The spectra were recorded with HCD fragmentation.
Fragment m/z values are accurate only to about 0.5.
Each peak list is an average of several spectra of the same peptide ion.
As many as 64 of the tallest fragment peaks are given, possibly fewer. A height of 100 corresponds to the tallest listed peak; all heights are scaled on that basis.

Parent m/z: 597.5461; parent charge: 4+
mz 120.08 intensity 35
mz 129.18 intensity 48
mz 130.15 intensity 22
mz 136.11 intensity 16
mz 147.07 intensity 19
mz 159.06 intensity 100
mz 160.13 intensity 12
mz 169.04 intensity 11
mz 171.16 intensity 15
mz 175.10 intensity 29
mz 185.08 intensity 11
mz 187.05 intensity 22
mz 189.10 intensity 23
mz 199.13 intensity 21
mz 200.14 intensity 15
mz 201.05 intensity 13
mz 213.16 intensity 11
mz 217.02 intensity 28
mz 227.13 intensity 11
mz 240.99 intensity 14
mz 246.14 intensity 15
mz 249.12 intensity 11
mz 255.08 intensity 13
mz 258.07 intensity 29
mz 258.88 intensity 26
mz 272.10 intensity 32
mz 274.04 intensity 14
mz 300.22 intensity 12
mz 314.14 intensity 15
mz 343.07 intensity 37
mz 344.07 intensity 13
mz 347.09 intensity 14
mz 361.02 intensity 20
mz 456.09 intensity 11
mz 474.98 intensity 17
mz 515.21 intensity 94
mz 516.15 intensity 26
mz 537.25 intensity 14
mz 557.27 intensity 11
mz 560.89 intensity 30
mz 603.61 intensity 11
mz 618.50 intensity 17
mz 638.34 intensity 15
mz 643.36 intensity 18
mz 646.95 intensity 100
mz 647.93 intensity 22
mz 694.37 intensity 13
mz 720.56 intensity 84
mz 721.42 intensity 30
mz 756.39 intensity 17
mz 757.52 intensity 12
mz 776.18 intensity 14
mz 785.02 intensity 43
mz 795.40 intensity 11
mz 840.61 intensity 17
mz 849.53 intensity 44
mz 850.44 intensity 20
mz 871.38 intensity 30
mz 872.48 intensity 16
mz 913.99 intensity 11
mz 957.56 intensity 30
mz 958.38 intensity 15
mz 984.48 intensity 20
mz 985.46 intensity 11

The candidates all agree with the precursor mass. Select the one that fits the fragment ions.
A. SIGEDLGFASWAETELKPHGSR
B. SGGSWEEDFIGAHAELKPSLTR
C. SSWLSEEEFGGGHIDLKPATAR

C = SSWLSEEEFGGGHIDLKPATAR. The number of matched b and y ions is 7 for A, 4 for B and 19 for C.

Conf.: 99%
Peak assignments:
120.08	Imm-F
147.07	a_2
159.06	Imm-W
175.10	y_1 or b_2
246.14	y_2
258.07	y_5^2
343.07	b_3-18
347.09	y_3
361.02	b_3
456.09	b_4-18
515.21	y_5
516.15	y_5 isotope
618.50	y_12^2
643.36	y_6
646.95	y_13^2
720.56	y_14^2
756.39	y_7
785.02	y_15^2
849.53	y_16^2
871.38	y_8
872.48	y_8 isotope
913.99	y_17^2
957.56	y_18^2
984.48	y_9